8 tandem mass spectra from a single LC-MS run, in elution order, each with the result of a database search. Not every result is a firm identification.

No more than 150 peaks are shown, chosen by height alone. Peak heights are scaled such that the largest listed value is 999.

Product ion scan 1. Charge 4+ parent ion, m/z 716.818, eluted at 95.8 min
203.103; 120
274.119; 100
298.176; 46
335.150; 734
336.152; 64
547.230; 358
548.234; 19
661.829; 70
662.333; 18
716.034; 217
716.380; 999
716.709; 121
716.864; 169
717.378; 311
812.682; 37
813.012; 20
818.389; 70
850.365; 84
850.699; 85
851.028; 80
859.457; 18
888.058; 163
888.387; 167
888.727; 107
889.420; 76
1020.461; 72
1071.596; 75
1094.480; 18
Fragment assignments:
335.150  y2 +C(cam)R
547.230  y4 +PN(deam)
274.119  y4^2+
818.389  y7 +GTI
889.420  y8 +A
1020.461  y9 +M
850.365  y23^3+
888.058  y24^3+ +L
203.103  b2 +TT
298.176  b3-18
336.152  y2 M+1
548.234  y4 M+1
850.699  y23^3+ M+1
851.028  y23^3+ M+2
888.387  y24^3+ M+1
888.727  y24^3+ M+2
Peptide candidates:
* TTLNGEGLQHEDGHSHMMAGTIPN(deam)C(cam)R [90%]
Modifications: deamidation on N24 and carbamidomethylation on C25
Explained intensity: 53%
Bond coverage: 7 of 25
Organism: Pseudomonas putida
Order not fixed by the main ion series: N4-M17, G20-I22, P23-N24, C25-R26

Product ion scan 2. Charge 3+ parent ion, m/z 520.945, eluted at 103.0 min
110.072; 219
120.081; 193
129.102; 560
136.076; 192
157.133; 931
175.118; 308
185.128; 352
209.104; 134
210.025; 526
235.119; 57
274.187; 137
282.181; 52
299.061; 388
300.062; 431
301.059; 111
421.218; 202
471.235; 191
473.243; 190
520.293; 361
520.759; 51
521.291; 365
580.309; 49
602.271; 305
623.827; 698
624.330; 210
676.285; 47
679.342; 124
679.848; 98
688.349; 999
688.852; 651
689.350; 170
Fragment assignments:
175.118  y1 +R
473.243  y8^2+
580.309  y10^2+ +TL
623.827  y11^2+ +S
688.349  y12^2+ +E
185.128  b2 +AL
421.218  y7-17^2+
679.342  y12-18^2+
157.133  a2
624.330  y11^2+ M+1
679.848  y12-18^2+ M+1
688.852  y12^2+ M+1
689.350  y12^2+ M+2
Peptide candidates:
* ALESTLSNLQDGRR with an M+1 precursor [90%]
Modifications: none
Explained intensity: 54%
Bond coverage: 5 of 13
Organism: Pseudomonas putida
Order not fixed by the main ion series: A1-L2, T5-L6, S7-R13

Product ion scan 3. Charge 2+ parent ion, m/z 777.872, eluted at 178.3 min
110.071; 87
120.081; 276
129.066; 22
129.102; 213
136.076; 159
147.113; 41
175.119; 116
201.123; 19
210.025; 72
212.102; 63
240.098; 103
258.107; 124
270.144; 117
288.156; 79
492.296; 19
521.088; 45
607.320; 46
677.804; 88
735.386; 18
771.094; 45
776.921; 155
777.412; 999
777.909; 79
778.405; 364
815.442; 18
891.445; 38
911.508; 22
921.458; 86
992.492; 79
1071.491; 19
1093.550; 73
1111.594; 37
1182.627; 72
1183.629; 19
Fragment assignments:
175.119  y1 +R
492.296  y4 +LFG
607.320  y5 +N(deam)
735.386  y6 +Q
921.458  y7 +W
992.492  y8 +A
1093.550  y9 +T
120.081  F immonium
Peptide candidates:
* MTTQTAWQN(deam)LFGR [98%]
Modifications: deamidation on N9
Explained intensity: 19%
Bond coverage: 7 of 12
Organism: Pseudomonas putida
Order not fixed by the main ion series: M1-Q4, L10-G12

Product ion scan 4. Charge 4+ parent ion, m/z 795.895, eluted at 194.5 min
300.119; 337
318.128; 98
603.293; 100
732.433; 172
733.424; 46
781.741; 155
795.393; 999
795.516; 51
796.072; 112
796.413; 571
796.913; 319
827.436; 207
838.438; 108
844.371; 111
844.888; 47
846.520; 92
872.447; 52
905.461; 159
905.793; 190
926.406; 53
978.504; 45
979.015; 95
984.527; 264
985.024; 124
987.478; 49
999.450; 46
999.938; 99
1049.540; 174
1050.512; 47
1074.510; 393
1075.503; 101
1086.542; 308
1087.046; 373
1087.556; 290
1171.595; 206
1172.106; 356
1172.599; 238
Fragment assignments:
872.447  y7
987.478  y8 +D
1074.510  y9 +S
1086.542  y18^2+
1171.595  y20^2+ +GL
905.461  y24^3+
318.128  b3 +STE
300.119  b3-18
795.393  prec^4+
905.793  y24^3+ M+1
1075.503  y9 M+1
1087.046  y18^2+ M+1
1087.556  y18^2+ M+2
1172.106  y20^2+ M+1
1172.599  y20^2+ M+2
Peptide candidates:
* STEFSDGLGLPRPQITYELSDYTKEGFK with an M+2 precursor [90%]
Modifications: none
Explained intensity: 58%
Bond coverage: 7 of 27
Organism: Pseudomonas putida
Order not fixed by the main ion series: S1-E3, S5-L8, G9-L10, P11-L19, Y22-K28

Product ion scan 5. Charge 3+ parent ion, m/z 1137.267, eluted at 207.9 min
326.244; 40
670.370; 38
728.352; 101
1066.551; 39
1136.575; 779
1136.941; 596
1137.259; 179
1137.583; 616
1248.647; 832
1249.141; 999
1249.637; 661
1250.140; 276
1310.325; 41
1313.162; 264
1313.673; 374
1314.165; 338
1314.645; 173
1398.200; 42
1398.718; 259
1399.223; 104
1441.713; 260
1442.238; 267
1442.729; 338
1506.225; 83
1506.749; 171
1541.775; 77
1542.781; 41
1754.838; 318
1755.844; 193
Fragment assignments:
1248.647  y22^2+
1313.162  y23^2+ +E
1398.200  y25^2+ +GI
1441.713  y26^2+ +S
1506.225  y27^2+ +E
1541.775  y28^2+ +A
326.244  b3 +VLI
670.370  b7
1249.141  y22^2+ M+1
1249.637  y22^2+ M+2
1250.140  y22^2+ M+3
1313.673  y23^2+ M+1
1314.165  y23^2+ M+2
Peptide candidates:
* VLIAESGIEPSC(cam)TWKPIAMELVGNDRPGIVR with an M+2 precursor [60%]

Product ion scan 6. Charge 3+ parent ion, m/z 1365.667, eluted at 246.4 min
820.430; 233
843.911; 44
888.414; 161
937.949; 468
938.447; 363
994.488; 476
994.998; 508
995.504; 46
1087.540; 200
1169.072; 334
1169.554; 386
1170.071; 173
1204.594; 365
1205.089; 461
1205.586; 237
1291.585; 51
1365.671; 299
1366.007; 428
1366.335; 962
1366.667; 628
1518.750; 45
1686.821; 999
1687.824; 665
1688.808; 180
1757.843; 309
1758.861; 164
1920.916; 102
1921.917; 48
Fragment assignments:
1291.585  y12
1518.750  y14 +NL
1686.821  y16 +PA
843.911  y16^2+
1757.843  y17 +A
1920.916  y18 +Y
820.430  b8
888.414  b17^2+
937.949  b18^2+ +V
994.488  b19^2+ +I
1087.540  b20^2+ +W
1169.072  b21^2+ +Y
1204.594  b22^2+ +A
938.447  b18^2+ M+1
994.998  b19^2+ M+1
995.504  b19^2+ M+2
1205.089  b22^2+ M+1
1205.586  b22^2+ M+2
1687.824  y16 M+1
1921.917  y18 M+1
Peptide candidates:
* LGAHRDGLPESVNDADQVIWYAPANLGWDLAATAAQC(cam)K with an M+1 precursor [60%]

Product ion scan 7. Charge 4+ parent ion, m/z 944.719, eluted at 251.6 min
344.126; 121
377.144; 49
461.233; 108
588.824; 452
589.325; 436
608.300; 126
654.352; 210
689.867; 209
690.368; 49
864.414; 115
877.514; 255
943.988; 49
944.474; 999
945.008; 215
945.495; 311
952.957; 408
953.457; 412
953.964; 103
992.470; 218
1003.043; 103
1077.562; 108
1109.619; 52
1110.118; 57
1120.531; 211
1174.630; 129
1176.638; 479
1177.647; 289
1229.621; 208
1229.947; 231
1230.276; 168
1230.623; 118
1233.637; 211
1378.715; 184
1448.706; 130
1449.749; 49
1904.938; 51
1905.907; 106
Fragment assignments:
461.233  y4
608.300  y5 +F
864.414  y7 +QQ
992.470  y8 +Q
1120.531  y9 +Q
1448.706  y12 +SQL
877.514  b8
1176.638  b11 +PMA
588.824  b11^2+
1378.715  b13 +MA
689.867  b13^2+
377.144  internal FGGD
589.325  b11^2+ M+1
690.368  b13^2+ M+1
1177.647  b11 M+1
Peptide candidates:
* VSLVHIVEPMAMAFGGDVPM(ox)DLSQLQQQQFDQAK with an M+2 precursor [85%]
Modifications: oxidation on M20
Explained intensity: 43%
Bond coverage: 9 of 33
Organism: Pseudomonas putida
Order not fixed by the main ion series: V1-E8, P9-A11, M12-A13, F14-L22, S23-L25, D31-K34

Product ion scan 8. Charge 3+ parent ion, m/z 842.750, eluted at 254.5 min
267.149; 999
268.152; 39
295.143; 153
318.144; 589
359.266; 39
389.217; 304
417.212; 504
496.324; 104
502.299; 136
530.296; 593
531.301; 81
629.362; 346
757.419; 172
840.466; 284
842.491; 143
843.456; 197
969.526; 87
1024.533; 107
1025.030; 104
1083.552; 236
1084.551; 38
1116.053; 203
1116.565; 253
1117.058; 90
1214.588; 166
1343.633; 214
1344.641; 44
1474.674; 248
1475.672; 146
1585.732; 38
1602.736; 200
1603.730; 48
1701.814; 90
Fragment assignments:
359.266  y3 +LVK
496.324  y4 +H
840.466  y7 +GTW
969.526  y8 +E
1083.552  y9 +N
1214.588  y10 +M
1343.633  y11 +E
1474.674  y12 +M
1602.736  y13 +Q
1701.814  y14 +V
1116.053  y19^2+
295.143  b2 +FF
1585.732  y13-17
267.149  a2
318.144  internal PGY
417.212  internal PGYV
530.296  internal PGYVL
629.362  internal PGYVLV
268.152  a2 M+1
531.301  internal PGYVL M+1
1084.551  y9 M+1
1344.641  y11 M+1
1475.672  y12 M+1
1603.730  y13 M+1
Peptide candidates:
* FFPGYVLVQMEMNEGTWHLVK with an M+1 precursor [99%]
Modifications: none
Explained intensity: 78%
Bond coverage: 11 of 20
Organism: Pseudomonas putida
Order not fixed by the main ion series: P3-L7, G15-W17, L19-K21

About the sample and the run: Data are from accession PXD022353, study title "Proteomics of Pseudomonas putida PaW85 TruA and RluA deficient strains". Biological source: Pseudomonas putida KT2440. Cleaved with trypsin. Data were collected on LTQ Orbitrap XL.